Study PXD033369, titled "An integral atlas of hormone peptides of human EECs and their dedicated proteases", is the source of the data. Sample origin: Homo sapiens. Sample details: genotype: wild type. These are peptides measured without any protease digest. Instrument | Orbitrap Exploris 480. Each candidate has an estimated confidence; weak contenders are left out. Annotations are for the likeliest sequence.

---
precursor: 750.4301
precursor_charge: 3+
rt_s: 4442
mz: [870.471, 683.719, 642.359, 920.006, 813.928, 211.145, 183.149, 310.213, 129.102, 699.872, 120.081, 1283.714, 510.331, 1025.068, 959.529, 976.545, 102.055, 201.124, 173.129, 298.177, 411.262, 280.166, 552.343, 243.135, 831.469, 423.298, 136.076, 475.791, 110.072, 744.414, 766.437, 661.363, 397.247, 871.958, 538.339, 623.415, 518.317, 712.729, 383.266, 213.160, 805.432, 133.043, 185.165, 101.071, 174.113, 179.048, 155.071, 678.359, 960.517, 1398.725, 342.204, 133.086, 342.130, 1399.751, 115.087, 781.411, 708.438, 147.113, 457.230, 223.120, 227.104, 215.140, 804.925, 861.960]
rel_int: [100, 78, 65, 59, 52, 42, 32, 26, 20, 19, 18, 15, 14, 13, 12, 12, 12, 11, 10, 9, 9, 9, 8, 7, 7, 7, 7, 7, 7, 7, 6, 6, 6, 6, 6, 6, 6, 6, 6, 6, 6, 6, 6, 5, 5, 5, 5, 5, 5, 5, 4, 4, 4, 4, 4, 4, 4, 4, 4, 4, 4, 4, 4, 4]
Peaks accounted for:
mz,ion
147.11,y1 +K
661.36,y5
831.47,y7 +AV
959.53,y8 +Q
1283.71,y11 +PNI
642.36,y11++
1398.73,y12 +D
699.87,y12++
813.93,y14++ +EV
870.47,y15++ +L
920.01,y16++ +V
976.55,y17++ +L
1025.07,y18++ +P
683.72,y18+++
712.73,y19+++ +S
201.12,b2 +LS
298.18,b3 +P
411.26,b4 +L
510.33,b5 +V
623.42,b6 +L
129.10,y1-H2O
804.93,y14-H2O++
861.96,y15-NH3++
280.17,b3-H2O
173.13,a2
383.27,a4
744.41,p-H2O+++
183.15,int. PL-CO
185.17,int. LV-CO
211.15,int. PL
213.16,int. LV
215.14,int. LE-CO
243.14,int. LE
310.21,int. PLV
342.20,int. VLE
397.25,int. SPLV
423.30,int. PLVL
457.23,int. LEVD
552.34,int. PLVLE
101.07,immonium Q
102.06,immonium E
805.43,y14-H2O++ M+1
Candidates, best first:
* LSPLVLEVDPNIQAVRTQEK, probability 90%
Modifications: none
Molecular formula: C99H169N27O32
Monoisotopic mass: 2248.2427 Da
Matched intensity: 85%
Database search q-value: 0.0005
Protein: Keratin, type II cytoskeletal 8 (KRT8, P05787)
Residues: 73-92
Measured neutral mass: 2248.268 Da